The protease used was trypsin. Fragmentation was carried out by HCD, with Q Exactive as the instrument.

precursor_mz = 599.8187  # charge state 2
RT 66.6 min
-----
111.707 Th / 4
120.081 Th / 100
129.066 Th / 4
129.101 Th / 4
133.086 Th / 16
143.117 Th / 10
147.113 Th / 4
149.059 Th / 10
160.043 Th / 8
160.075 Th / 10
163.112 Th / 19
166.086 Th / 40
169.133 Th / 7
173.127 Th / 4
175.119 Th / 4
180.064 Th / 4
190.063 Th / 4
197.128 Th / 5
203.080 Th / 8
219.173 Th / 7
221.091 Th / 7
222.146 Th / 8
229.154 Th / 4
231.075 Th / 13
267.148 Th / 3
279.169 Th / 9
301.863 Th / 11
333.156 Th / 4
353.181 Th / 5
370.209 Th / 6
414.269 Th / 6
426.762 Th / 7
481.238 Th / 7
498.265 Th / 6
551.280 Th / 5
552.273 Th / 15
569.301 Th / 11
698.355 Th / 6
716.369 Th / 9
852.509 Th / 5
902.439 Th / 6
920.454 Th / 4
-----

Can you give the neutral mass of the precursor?
Using (m/z − 1.00728) × 2, the mass is 1197.623 Da.

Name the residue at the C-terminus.
Phenylalanine (F).

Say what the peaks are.
Imm-F 120.081
y1 166.086
b5-NH3 552.273
b5 569.301
b6 716.369
y2 279.169
b4-NH3 481.238
b4 498.265
b8-H2O 902.439
b6-H2O 698.355
b3 370.209
b3-NH3 353.181
b8 920.454

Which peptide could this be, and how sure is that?
QIQQAFFGLF (prob. 99%)

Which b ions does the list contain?
b3, b4, b5, b6 and b8.

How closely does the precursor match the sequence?
The deviation from the calculated m/z of 599.8164 is +3.8 ppm.

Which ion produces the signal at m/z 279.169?
The m/z 279.169 peak is y2, meaning the last 2 residues (LF), charge 1+.

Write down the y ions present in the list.
y1 and y2.